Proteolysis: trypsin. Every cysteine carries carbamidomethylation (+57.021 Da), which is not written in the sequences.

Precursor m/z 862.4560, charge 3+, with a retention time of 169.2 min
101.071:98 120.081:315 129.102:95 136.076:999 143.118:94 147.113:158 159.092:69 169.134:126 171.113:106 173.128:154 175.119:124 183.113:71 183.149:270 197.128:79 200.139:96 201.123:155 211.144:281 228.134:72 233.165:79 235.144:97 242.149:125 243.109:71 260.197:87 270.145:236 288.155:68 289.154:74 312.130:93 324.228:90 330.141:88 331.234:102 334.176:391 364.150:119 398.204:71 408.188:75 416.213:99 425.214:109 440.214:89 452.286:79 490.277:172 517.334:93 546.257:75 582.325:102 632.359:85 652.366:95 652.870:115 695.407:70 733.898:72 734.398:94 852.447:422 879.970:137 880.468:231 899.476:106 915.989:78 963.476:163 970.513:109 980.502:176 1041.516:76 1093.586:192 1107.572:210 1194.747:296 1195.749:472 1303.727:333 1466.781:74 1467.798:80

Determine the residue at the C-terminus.
That is lysine (K).

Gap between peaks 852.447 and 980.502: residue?
The two peaks differ by 128.055; this matches glutamine (Q), residue mass 128.059.

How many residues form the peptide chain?
24 residues in total.

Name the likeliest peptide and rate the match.
GGQSISISEFIYPLLQGYDSVALK
Assignment confidence: 99%

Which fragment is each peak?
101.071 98 imm Q
120.081 315 imm F
129.102 95 y(1)-H2O
136.076 999 imm Y
143.118 94 unassigned
147.113 158 y(1)
159.092 69 unassigned
169.134 126 unassigned
171.113 106 unassigned
173.128 154 unassigned
175.119 124 unassigned
183.113 71 unassigned
183.149 270 unassigned
197.128 79 unassigned
200.139 96 unassigned
201.123 155 unassigned
211.144 281 unassigned
228.134 72 unassigned
233.165 79 unassigned
235.144 97 unassigned
242.149 125 unassigned
243.109 71 b(3)
260.197 87 y(2)
270.145 236 SIS-H2O internal
288.155 68 SIS internal
289.154 74 unassigned
312.130 93 b(4)-H2O
324.228 90 PLL internal
330.141 88 b(4)
331.234 102 y(3)
334.176 391 unassigned
364.150 119 SEF internal
398.204 71 unassigned
408.188 75 unassigned
416.213 99 QSIS internal
425.214 109 b(5)-H2O
440.214 89 unassigned
452.286 79 PLLQ internal
490.277 172 unassigned
517.334 93 y(5)
546.257 75 unassigned
582.325 102 unassigned
632.359 85 y(6)
652.366 95 y(12)²⁺
652.870 115 y(12)²⁺+i
695.407 70 unassigned
733.898 72 y(13)²⁺
734.398 94 y(13)²⁺+i
852.447 422 y(8)
879.970 137 unassigned
880.468 231 unassigned
899.476 106 unassigned
915.989 78 unassigned
963.476 163 y(9)-NH3
970.513 109 unassigned
980.502 176 y(9)
1041.516 76 unassigned
1093.586 192 y(10)
1107.572 210 unassigned
1194.747 296 unassigned
1195.749 472 unassigned
1303.727 333 y(12)
1466.781 74 y(13)
1467.798 80 unassigned

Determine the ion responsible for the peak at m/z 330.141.
Peak at m/z 330.141, assigned b(4): the first 4 residues (GGQS), charge 1+.

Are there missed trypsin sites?
None.

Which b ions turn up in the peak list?
b3 and b4.

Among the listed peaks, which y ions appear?
y1, y2, y3, y5, y6, y8, y9, y10, y12 and y13.